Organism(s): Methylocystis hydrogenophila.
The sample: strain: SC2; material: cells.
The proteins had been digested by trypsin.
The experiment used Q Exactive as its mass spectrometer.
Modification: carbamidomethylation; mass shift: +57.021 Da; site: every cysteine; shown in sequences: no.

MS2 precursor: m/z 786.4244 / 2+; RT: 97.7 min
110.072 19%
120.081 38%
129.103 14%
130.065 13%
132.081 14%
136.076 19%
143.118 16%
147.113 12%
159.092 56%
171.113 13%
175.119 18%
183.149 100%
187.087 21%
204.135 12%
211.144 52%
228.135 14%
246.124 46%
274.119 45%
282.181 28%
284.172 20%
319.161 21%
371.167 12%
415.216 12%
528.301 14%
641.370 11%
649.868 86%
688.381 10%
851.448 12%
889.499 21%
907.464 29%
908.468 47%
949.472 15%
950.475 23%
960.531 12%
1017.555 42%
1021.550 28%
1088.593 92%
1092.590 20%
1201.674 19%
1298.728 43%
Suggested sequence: AW(+15.99)PIAGATFILMHK - 0.75
Observed mass: 1570.834 Da
Ion assignments:
183.149 int. PI-CO
1088.593 y10
649.868 y12 2+
159.092 imm W
211.144 int. PI
246.124 a2
274.119 b2
1298.728 y12
1017.555 y9
120.081 imm F
282.181 int. PIA
889.499 y7
284.172 y2
1201.674 y11
110.072 imm H
528.301 y4
129.103 y1-H2O
371.167 b3
147.113 y1
415.216 y3
960.531 y8